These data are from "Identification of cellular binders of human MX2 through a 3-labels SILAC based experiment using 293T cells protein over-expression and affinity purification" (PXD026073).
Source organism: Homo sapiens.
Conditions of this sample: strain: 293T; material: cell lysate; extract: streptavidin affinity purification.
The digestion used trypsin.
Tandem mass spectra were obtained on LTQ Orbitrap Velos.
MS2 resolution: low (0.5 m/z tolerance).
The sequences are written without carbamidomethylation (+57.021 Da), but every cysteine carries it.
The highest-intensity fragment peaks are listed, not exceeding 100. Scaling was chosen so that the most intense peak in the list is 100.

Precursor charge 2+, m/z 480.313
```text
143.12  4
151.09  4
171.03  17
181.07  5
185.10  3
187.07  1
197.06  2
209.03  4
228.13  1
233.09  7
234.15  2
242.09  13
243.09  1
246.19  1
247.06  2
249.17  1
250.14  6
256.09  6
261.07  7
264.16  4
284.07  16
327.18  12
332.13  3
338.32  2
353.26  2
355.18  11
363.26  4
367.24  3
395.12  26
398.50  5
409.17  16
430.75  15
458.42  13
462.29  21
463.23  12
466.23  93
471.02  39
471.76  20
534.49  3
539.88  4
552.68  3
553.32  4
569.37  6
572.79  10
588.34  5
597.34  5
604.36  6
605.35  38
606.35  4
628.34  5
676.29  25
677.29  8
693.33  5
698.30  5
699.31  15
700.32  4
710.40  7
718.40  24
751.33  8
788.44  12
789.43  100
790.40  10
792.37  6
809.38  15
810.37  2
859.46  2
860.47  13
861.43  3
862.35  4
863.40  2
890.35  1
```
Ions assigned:
  143.12 a2
  151.09 y1
  171.03 b2
  233.09 y2-NH3
  242.09 b3
  250.14 y2
  327.18 a4
  355.18 b4
  363.26 y3
  395.12 y7(2+)
  430.75 y8(2+)
  466.23 b5-NH3
  471.02 parent-H2O(2+)
  588.34 y5-NH3
  597.34 b6
  605.35 y5
  606.35 y5+i
  693.33 b7-NH3
  710.40 b7
  718.40 y6
  789.43 y7
  790.40 y7+i
  792.37 b8-NH3
  809.38 b8
  810.37 b8+i
  860.47 y8
  861.43 y8+i
Top hit: VAALQNLVK(+4.03) (confidence 99%)
Modifications: a SILAC label on K9; Formula: C43H74[2H]4N12O12; Matched intensity: 63%; Cleavages seen: 7 of 8; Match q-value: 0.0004; Species: Homo sapiens